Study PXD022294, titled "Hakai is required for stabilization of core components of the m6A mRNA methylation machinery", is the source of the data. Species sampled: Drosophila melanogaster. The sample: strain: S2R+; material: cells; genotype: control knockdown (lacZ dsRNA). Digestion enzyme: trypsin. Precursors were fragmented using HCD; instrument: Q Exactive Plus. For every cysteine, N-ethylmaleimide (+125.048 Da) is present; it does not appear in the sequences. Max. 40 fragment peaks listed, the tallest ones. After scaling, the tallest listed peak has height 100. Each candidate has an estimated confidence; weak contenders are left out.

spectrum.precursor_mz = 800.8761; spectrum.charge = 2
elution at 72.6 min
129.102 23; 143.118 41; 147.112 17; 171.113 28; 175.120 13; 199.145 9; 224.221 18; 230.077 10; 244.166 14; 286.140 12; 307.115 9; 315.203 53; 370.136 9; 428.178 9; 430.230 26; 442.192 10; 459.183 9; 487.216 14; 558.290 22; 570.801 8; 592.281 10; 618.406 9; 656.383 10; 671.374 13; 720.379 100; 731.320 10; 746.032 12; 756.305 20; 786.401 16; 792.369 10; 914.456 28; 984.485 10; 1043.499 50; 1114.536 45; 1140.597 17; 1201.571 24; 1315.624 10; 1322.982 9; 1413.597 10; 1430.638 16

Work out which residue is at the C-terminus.
The residue is lysine (K).

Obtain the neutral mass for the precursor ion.
1599.738 Da, the result of (m/z minus 1.00728) times 2.

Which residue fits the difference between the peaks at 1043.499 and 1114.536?
Subtraction gives 71.037, which matches the residue mass of alanine (A) (71.037).

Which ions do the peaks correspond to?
{"y1-H2O+": 129.102, "a2+": 143.118, "y1+": 147.112, "b2+": 171.113, "int(DN)": 230.077, "b3+": 286.140, "y3+": 315.203, "y4+": 430.230, "b5+": 487.216, "y5+": 558.290, "y11-H2O++": 592.281, "y6+": 671.374, "y7+": 786.401, "precursor-NH3++": 792.369, "y8+": 914.456, "y9+": 1043.499, "y10+": 1114.536, "y11+": 1201.571, "y12+": 1315.624, "y13+": 1430.638}

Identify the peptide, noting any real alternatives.
- AVDNSAEQDLQDPAK [0.99]